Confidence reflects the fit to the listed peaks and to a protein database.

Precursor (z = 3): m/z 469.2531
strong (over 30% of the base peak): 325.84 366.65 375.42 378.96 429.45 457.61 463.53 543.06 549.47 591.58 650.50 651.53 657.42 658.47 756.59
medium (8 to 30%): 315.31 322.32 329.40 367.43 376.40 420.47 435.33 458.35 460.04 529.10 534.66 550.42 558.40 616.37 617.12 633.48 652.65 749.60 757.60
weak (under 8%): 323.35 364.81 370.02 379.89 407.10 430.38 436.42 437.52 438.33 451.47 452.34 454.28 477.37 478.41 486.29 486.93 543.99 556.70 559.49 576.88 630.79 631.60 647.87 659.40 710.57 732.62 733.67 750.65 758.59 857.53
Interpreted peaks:
parent-18^3: 463.53
b6: 657.42
y5: 650.50
b10^2: 543.06
y6^2: 375.42
b7^2: 378.96
b8^2: 429.45
y5^2: 325.84
y4: 549.47
b7: 756.59
b6 isotope: 658.47
y5 isotope: 651.53
y2: 322.32
y4 isotope: 550.42
y3: 435.33
y6: 749.60
b6^2: 329.40
b8-18^2: 420.47
b5: 558.40
b7 isotope: 757.60
y5-17: 633.48
b11^2: 616.37
y6 isotope: 750.65
b5 isotope: 559.49
b8: 857.53
Best match: KNEEGVVTNLFR (99%)
Modified residues: none; Calculated monoisotopic mass: 1404.7361 Da; Share of listed intensity explained: 66%; Backbone bonds with an ion: 7 of 11; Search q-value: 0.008; Source protein: ferredoxin--NADP(+) reductase (SELMODRAFT_25109, D8TAT5); Residues: 4-15; Species: Selaginella moellendorffii; Residues the ladder does not order: K1-G5

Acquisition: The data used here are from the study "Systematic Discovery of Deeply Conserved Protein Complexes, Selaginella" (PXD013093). The sample analysed here came from Selaginella moellendorffii. The sample: run type: fraction series; material: green tissue; extract: native protein extract, size exclusion chromatography; fraction: SEC fraction 12. Protease: trypsin. MS/MS acquired on Orbitrap Fusion Lumos. MS2 resolution: low (0.5 m/z tolerance).